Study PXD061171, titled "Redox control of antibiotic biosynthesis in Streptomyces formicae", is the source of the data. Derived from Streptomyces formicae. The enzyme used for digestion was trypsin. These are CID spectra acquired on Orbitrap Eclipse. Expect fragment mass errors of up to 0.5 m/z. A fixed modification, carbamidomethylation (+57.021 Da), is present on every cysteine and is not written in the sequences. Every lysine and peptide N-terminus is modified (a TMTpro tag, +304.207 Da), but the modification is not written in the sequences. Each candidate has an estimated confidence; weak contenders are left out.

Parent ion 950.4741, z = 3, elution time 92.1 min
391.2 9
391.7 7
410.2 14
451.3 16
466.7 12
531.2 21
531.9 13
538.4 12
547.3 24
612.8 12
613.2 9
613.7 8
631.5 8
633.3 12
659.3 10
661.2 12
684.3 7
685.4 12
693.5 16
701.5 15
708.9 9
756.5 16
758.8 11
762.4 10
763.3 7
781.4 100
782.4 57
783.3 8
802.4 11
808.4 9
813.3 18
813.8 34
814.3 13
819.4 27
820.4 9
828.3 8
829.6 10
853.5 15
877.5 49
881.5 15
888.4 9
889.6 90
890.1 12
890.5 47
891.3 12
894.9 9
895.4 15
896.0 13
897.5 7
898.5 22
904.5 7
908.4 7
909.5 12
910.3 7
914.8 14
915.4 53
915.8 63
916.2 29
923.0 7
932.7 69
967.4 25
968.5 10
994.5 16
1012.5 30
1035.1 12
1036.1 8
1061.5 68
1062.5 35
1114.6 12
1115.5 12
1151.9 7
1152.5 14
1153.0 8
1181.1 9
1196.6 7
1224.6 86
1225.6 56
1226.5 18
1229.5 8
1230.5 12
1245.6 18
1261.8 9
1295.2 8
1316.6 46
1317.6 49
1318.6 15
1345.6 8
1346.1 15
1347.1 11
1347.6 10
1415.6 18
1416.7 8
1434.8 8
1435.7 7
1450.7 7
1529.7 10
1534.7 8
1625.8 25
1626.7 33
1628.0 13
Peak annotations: 547.3 is y5, 684.3 is y6 +H, 781.4 is y7 +P, 391.2 is y7++, 967.4 is y8 +W, 1114.6 is y9 +F, 1229.5 is y10 +D, 1316.6 is y11 +S, 659.3 is y11++, 1415.6 is y12 +V, 1625.8 is y14 +PL, 813.8 is y14++, 894.9 is y15++ +Y, 633.3 is b3 +AEQ, 762.4 is b4 +E, 819.4 is b5 +G, 1061.5 is b7 +LE, 1224.6 is b8 +Y, 1434.8 is b10 +PL, 1035.1 is b15++, 1152.5 is b17++ +PH, 1181.1 is b18++ +G, 1245.6 is b19++ +E, 904.5 is a6, 1196.6 is a8, 782.4 is y7 isotope, 820.4 is b5 isotope, 968.5 is y8 isotope, 1062.5 is b7 isotope, 1225.6 is b8 isotope, 1435.7 is b10 isotope
Top hit: AEQEGLEYPLVSDFWPHGEVSR
Chance of being right: 99%
Modified residues: only the fixed ones
Precursor mass error: +0.4 ppm
Bonds covered: 15 of 21
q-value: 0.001
Protein match: Alkyl hydroperoxide reductase E (KY5_2445c, A0A291Q7J0)
Location: 85-106
Specificity: one end was not made by the enzyme